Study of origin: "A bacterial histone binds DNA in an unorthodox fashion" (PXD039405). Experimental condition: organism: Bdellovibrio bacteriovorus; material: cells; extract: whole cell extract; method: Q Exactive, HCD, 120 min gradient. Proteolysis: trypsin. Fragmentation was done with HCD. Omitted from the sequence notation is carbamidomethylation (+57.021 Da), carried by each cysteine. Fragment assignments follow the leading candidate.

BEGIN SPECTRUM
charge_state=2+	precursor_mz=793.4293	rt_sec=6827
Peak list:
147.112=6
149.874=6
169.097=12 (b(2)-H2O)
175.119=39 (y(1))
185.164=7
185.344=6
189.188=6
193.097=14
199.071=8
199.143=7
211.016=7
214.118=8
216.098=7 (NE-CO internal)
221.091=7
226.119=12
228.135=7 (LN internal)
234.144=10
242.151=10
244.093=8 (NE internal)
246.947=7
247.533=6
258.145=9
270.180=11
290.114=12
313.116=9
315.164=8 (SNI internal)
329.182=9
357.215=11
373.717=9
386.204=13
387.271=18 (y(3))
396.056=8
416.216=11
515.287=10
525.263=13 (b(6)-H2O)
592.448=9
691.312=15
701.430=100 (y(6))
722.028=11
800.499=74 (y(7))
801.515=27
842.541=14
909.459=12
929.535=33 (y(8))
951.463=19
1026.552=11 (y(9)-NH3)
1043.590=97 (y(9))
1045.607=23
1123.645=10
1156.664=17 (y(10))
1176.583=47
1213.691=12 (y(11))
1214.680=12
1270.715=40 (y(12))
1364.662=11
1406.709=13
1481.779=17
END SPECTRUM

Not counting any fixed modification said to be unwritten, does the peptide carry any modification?
No.

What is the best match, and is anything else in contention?
1. VSEGGLNEVSNILVR (prob. 99%)

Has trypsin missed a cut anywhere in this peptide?
No site was missed.

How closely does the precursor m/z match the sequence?
By calculation the m/z is 793.4308, which means an error of -1.9 ppm.